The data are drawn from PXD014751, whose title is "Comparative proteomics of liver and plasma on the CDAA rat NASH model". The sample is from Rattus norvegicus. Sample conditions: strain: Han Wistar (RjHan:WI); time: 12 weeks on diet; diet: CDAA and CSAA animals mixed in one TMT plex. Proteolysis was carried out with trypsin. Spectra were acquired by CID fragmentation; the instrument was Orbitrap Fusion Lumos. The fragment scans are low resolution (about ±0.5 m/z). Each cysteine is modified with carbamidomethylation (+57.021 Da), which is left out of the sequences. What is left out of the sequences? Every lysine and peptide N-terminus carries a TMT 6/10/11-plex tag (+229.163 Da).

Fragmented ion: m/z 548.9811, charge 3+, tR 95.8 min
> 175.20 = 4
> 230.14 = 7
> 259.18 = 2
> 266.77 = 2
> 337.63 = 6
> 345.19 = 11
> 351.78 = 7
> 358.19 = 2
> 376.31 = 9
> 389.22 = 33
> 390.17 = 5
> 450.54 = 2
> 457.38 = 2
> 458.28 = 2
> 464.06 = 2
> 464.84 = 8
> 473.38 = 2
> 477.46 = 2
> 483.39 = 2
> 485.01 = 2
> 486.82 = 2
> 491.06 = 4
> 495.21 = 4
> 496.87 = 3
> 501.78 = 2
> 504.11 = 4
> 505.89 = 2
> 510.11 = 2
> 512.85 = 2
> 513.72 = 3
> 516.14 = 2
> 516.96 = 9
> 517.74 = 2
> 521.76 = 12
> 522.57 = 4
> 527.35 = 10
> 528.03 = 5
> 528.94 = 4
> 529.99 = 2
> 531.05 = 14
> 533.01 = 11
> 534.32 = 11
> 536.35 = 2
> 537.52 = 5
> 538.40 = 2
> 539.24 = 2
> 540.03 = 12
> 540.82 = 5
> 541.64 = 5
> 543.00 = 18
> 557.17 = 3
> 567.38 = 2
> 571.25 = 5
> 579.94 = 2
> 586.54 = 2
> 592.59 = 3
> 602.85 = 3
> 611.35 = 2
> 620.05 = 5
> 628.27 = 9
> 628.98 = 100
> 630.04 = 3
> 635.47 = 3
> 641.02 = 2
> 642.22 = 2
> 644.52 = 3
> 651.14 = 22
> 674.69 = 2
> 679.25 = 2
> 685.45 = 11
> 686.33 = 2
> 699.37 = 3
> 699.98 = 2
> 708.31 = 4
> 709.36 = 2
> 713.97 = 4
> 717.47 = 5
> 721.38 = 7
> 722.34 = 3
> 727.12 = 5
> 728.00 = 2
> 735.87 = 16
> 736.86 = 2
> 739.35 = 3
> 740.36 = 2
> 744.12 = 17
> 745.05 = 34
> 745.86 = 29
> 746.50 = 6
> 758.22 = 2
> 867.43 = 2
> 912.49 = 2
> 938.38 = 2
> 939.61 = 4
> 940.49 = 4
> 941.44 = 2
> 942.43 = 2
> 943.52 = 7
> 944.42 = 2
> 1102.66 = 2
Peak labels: y1 at 175.20, y3 at 389.22, y6 at 717.47, y8 at 943.52, y9++ at 651.14, b1 at 345.19, b5++ at 521.76, b7++ at 628.98, b9++ at 735.87, b8++ or b2-NH3 at 685.45, precursor-H2O+++ at 543.00, y3 M+1 at 390.17, y8 M+1 at 944.42
Proposed peptide: DKPENVDITR
Certainty: 99%
Runners-up: none
Mods: only the fixed ones
Formula: C65[13C]8H123N17[15N]2O23
Monoisotopic mass: 1643.9248 Da
Precursor mass error: -2.0 ppm
Intensity explained: 39%
Backbone bonds with an ion: 6 of 9
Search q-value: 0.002
Residues whose order the peaks leave open: P3-E4, V6-D7, I8-T9